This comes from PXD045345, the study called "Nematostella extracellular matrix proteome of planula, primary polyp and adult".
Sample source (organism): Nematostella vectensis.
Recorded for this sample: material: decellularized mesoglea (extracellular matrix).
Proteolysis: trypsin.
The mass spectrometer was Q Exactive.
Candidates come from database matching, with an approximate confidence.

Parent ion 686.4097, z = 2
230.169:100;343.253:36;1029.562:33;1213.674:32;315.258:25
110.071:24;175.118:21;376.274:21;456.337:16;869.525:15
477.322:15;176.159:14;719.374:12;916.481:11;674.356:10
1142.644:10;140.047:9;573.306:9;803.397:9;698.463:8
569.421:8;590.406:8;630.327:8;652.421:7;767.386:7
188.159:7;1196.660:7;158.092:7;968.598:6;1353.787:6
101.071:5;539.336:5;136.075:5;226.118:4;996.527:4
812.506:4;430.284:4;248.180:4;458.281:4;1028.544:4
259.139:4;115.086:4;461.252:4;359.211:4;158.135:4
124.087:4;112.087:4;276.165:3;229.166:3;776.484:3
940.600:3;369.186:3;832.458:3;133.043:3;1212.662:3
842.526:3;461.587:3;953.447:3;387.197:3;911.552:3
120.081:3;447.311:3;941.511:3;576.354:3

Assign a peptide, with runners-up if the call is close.
1. (tmt)-ILIENGVQTR [confident]

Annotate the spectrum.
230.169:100 intact tag;343.253:36 b1;1029.562:33 y9;1213.674:32 ?;315.258:25 a1
110.071:24 ?;175.118:21 y1;376.274:21 ?;456.337:16 b2;869.525:15 b6
477.322:15 ?;176.159:14 ?;719.374:12 ?;916.481:11 y8;674.356:10 y6
1142.644:10 ?;140.047:9 ?;573.306:9 ?;803.397:9 y7;698.463:8 b4
569.421:8 b3;590.406:8 ?;630.327:8 ?;652.421:7 ?;767.386:7 ?
188.159:7 ?;1196.660:7 ?;158.092:7 y1-NH3;968.598:6 b7;1353.787:6 ?
101.071:5 immonium Q;539.336:5 ?;136.075:5 ?;226.118:4 ?;996.527:4 ?
812.506:4 b5;430.284:4 ?;248.180:4 ?;458.281:4 ?;1028.544:4 ?
259.139:4 y2-NH3;115.086:4 ?;461.252:4 ?;359.211:4 ?;158.135:4 ?
124.087:4 ?;112.087:4 immonium R-NH3;276.165:3 y2;229.166:3 ?;776.484:3 ?
940.600:3 a7;369.186:3 ?;832.458:3 ?;133.043:3 ?;1212.662:3 ?
842.526:3 ?;461.587:3 ?;953.447:3 ?;387.197:3 y3-NH3;911.552:3 ?
120.081:3 ?;447.311:3 ?;941.511:3 ?;576.354:3 ?

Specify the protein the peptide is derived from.
RNA cytidine acetyltransferase (NEMVEDRAFT_v1g81635, A7RGZ2), residues 12 to 21.

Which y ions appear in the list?
y1, y2, y6, y7, y8 and y9.